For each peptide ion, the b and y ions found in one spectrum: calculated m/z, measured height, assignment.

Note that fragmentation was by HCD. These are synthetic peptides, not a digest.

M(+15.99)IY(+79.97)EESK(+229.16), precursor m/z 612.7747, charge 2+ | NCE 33
261.127|30 <b2>
376.276|38 <y1>
463.308|74 <y2>
504.156|34 <b3>
539.257|11 <y6²⁺>
592.350|60 <y3>
633.199|10 <b4>
721.393|60 <y4>
762.242|4 <b5>
964.423|100 <y5>
1077.507|6 <y6>

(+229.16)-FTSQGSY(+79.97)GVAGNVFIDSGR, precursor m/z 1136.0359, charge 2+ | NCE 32
175.119|22 <y1>
232.140|10 <y2>
319.172|100 <y3>
377.239|34 <b1>
434.199|23 <y4>
478.286|19 <b2>
547.283|12 <y5>
565.318|14 <b3>
693.377|28 <b4>
694.352|21 <y6>
750.398|13 <b5>
793.420|7 <y7>
837.430|7 <b6>
907.463|5 <y8>
964.485|17 <y9>
1035.522|21 <y10>
1080.460|4 <b7>
1191.612|9 <y12>
1307.587|8 <b10>
1478.651|9 <b12>
1521.673|5 <y14>
1577.720|5 <b13>
1578.695|14 <y15>
1724.788|5 <b14>
1793.785|5 <y17>
1894.833|7 <y18>
1952.899|9 <b16>

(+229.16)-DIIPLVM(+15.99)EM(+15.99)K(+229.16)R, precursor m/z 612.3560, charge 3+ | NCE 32
175.119|25 <y1>
266.692|12 <y2²⁺>
340.210|22 <y3²⁺>
345.197|34 <b1>
404.731|6 <y4²⁺>
458.281|28 <b2>
571.365|100 <b3>
632.851|28 <y8²⁺>
689.393|12 <y9²⁺>
745.935|16 <y10²⁺>
781.502|53 <b5>
830.975|16 <b10²⁺>
880.570|22 <b6>
1156.649|6 <b8>
1264.695|6 <y8>

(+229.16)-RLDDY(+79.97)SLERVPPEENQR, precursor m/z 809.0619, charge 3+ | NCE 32
175.119|31 <y1>
303.178|6 <y2>
365.208|6 <b4²⁺>
386.271|25 <b1>
417.220|23 <y3>
435.209|15 <y7²⁺>
486.723|3 <b5²⁺>
499.355|9 <b2>
530.239|4 <b6²⁺>
546.263|21 <y4>
562.794|35 <y9²⁺>
614.382|38 <b3>
627.315|7 <y10²⁺>
651.302|9 <b8²⁺>
683.857|3 <y11²⁺>
727.373|4 <y12²⁺>
772.358|11 <y6>
778.887|51 <b10²⁺>
827.414|5 <b11²⁺>
848.888|72 <y13²⁺>
869.411|100 <y7>
906.402|42 <y14²⁺>
940.461|17 <b13²⁺>
963.915|9 <y15²⁺>
968.480|22 <y8>
1004.983|13 <b14²⁺>
1020.457|17 <y16²⁺>
1062.004|5 <b15²⁺>
1126.033|11 <b16²⁺>
1301.598|7 <b8>

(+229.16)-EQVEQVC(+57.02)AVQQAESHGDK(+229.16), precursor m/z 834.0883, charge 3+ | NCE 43
343.195|13 <y4²⁺>
359.213|23 <b1>
376.276|64 <y1>
386.711|3 <y5²⁺>
487.271|62 <b2>
491.303|13 <y2>
548.324|64 <y3>
586.340|67 <b3>
685.383|20 <y4>
715.382|83 <b4>
772.415|22 <y5>
843.441|100 <b5>
901.458|9 <y6>
942.509|39 <b6>
972.495|8 <y7>
1100.553|3 <y8>
1102.540|17 <b7>
1173.577|13 <b8>
1272.646|8 <b9>

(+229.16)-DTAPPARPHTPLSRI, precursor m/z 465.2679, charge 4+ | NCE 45
132.102|1 <y1>
288.203|2 <y2>
293.190|10 <y5²⁺>
345.197|52 <b1>
375.235|27 <y3>
446.245|100 <b2>
469.766|8 <b7²⁺>
488.319|20 <y4>
517.282|78 <b3>
518.293|24 <b8²⁺>
574.338|3 <y10²⁺>
585.372|33 <y5>
586.822|7 <b9²⁺>
622.865|18 <y11²⁺>
671.391|3 <y12²⁺>
686.420|3 <y6>
782.425|1 <b6>
920.531|6 <y8>

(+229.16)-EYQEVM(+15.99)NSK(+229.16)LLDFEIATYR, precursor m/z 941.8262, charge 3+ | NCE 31
175.119|29 <y1>
359.213|29 <b1>
623.351|29 <y5>
779.377|14 <b4>
792.411|29 <b9²⁺>
848.953|14 <b10²⁺>
878.446|14 <b5>
899.462|100 <y7>
905.495|43 <b11²⁺>
963.008|71 <b12²⁺>
1014.489|14 <y8>
1101.064|29 <b14²⁺>
1127.573|14 <y9>
1240.657|14 <y10>

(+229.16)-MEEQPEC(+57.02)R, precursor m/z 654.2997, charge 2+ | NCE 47
175.119|63 <y1>
335.150|100 <y2>
361.211|46 <b1>
464.192|4 <y3>
490.253|72 <b2>
561.245|27 <y4>
619.296|84 <b3>
689.304|21 <y5>
747.354|58 <b4>
818.346|12 <y6>
844.407|3 <b5>
947.389|9 <y7>
973.450|5 <b6>

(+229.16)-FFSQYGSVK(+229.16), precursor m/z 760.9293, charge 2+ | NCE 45
376.276|75 <y1>
377.239|100 <b1>
475.344|17 <y2>
524.307|43 <b2>
562.376|14 <y3>
611.339|34 <b3>
619.398|26 <y4>
739.398|30 <b4>
782.461|18 <y5>
902.461|12 <b5>
910.520|4 <y6>
959.482|12 <b6>
997.552|6 <y7>
1046.514|7 <b7>
1144.620|4 <y8>

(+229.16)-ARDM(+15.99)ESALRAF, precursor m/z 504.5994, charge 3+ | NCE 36
166.086|34 <y1>
229.158|13 <b2²⁺>
237.123|14 <y2>
286.671|49 <b3²⁺>
301.207|5 <b1>
360.189|3 <b4²⁺>
393.224|14 <y3>
424.710|4 <b5²⁺>
457.308|2 <b2>
468.226|9 <b6²⁺>
503.745|39 <b7²⁺>
506.309|35 <y4>
560.287|20 <b8²⁺>
577.346|66 <y5>
638.337|32 <b9²⁺>
664.378|100 <y6>
719.371|2 <b4>
793.420|38 <y7>
848.413|3 <b5>
1006.482|4 <b7>

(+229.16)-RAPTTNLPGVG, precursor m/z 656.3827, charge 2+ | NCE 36
175.108|15 <y2>
232.129|9 <y3>
329.182|94 <y4>
378.732|4 <b5²⁺>
386.271|12 <b1>
435.753|100 <b6²⁺>
442.266|7 <y5>
457.308|7 <b2>
492.295|67 <b7²⁺>
540.822|23 <b8²⁺>
569.333|98 <b9²⁺>
618.867|21 <b10²⁺>
655.409|2 <b4>
756.457|5 <b5>
855.457|3 <y9>
870.500|67 <b6>
983.584|53 <b7>
1137.658|20 <b9>

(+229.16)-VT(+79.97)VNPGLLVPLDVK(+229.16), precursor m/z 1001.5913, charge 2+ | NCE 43
329.239|51 <b1>
376.276|61 <y1>
475.344|100 <y2>
510.253|4 <b2>
590.371|23 <y3>
609.321|1 <b3>
703.455|5 <y4>
723.364|10 <b4>
800.508|87 <y5>
877.438|2 <b6>
899.576|13 <y6>
990.522|1 <b7>
1012.660|4 <y7>
1103.606|1 <b8>
1125.745|1 <y8>
1279.819|4 <y10>

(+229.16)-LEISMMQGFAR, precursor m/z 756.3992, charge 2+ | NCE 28
175.119|63 <y1>
246.156|10 <y2>
343.254|86 <b1>
393.224|9 <y3>
450.246|14 <y4>
472.297|100 <b2>
578.305|9 <y5>
585.381|47 <b3>
672.413|28 <b4>
709.345|16 <y6>
803.453|36 <b5>
840.385|11 <y7>
927.418|37 <y8>
934.494|19 <b6>
1040.502|45 <y9>
1062.552|16 <b7>
1119.574|15 <b8>
1169.544|50 <y10>
1266.642|10 <b9>
1337.679|14 <b10>